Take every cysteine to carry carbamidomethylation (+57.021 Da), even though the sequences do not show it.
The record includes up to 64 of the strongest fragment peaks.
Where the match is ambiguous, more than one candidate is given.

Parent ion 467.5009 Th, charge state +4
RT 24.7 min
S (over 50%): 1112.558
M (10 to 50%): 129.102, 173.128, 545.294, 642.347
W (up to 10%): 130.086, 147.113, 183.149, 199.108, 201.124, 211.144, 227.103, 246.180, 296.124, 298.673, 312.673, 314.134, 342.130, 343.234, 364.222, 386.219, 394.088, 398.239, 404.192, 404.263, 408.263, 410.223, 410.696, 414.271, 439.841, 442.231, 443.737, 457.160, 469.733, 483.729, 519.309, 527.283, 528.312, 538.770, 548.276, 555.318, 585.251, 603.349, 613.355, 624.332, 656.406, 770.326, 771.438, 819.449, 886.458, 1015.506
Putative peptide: SLKSEPIPEDDKNAPVK
Reliability: near certain
Modifications: none
Elemental formula: C81H135N21O29
Calculated mass: 1865.9735 Da
Error: +0.6 ppm
Share of listed intensity explained: 90%
Backbone bonds with an ion: 13 of 16
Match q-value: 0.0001
Neutral mass: 1865.974 Da
Fragment annotation: 129.102 -> y1-H2O; 130.086 -> y1-NH3; 147.113 -> y1; 173.128 -> a2; 183.149 -> internal-PI-CO; 199.108 -> internal-EP-CO; 201.124 -> b2; 211.144 -> internal-PI; 227.103 -> internal-EP; 246.180 -> y2; 296.124 -> internal-SEP-H2O; 312.673 -> b6-H2O++; 314.134 -> internal-SEP; 342.130 -> internal-PED; 343.234 -> y3; 386.219 -> y7++; 398.239 -> b4-H2O; 414.271 -> y4; 442.231 -> internal-KSEP; 443.737 -> y8++; 457.160 -> internal-PEDD; 527.283 -> b5-H2O; 528.312 -> y5; 545.294 -> b5; 548.276 -> y10-NH3++; 585.251 -> internal-PEDDK; 624.332 -> b6-H2O; 642.347 -> b6; 656.406 -> y6; 771.438 -> y7; 886.458 -> y8; 1015.506 -> y9; 1112.558 -> y10

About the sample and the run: Species sampled: Plasmodium falciparum 3D7. Conditions of this sample: strain: 3D7; material: schizont-stage parasites (saponin-lysed infected erythrocytes); treatment: vehicle (DMSO); time: 11 hours labelling, 34 to 45 hours post-invasion; medium: RPMI 1640 with Albumax II; extract: YnMyr-labelled proteins, neutravidin enriched. Enzymatic digestion was performed using trypsin. Mass spectrometer: Q Exactive.